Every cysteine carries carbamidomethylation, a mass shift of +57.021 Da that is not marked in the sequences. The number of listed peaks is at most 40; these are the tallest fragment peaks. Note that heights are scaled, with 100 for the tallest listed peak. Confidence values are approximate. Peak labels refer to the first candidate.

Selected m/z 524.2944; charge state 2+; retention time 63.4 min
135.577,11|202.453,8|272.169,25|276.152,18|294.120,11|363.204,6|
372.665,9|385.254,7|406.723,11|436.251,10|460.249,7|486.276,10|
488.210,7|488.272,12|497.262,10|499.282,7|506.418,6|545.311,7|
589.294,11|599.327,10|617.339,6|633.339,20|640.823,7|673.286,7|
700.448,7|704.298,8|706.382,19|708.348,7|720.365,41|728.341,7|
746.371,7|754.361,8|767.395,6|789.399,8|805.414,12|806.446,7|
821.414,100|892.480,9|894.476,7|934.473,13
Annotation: 272.169 (y2), 486.276 (y4), 633.339 (y5), 720.365 (y6), 821.414 (y7)
Assignment: ILTSFVDPR
Estimated probability: 0.99
Modified residues: none; Elemental formula: C48H78N12O14; Theoretical neutral mass: 1046.5760 Da; Mass error: -1.7 ppm; Share of listed intensity explained: 38%; Backbone bonds with an ion: 5 of 8; Protein: SH3 domain-containing protein PJ696.02 (SPAPJ696.02, Q9URW6); Position in protein: 21-29; Taxon: Schizosaccharomyces pombe; Order not shown by the fragments: V6-D7, P8-R9

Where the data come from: The specimen is from Schizosaccharomyces pombe 927. Anti-cMyc immunoprecipitation from mitochondria (Mg2+), short SDS-PAGE migration, Coomassie staining, in-gel trypsin digestion; nanoElute C18 Aurora column 100 min gradient, timsTOF Pro PASEF DDA, m/z 100-1700. Sample conditions: material: mitochondria; extract: anti-cMyc immunoprecipitate. Protease for the digest: trypsin. The measurements were made on timsTOF Pro.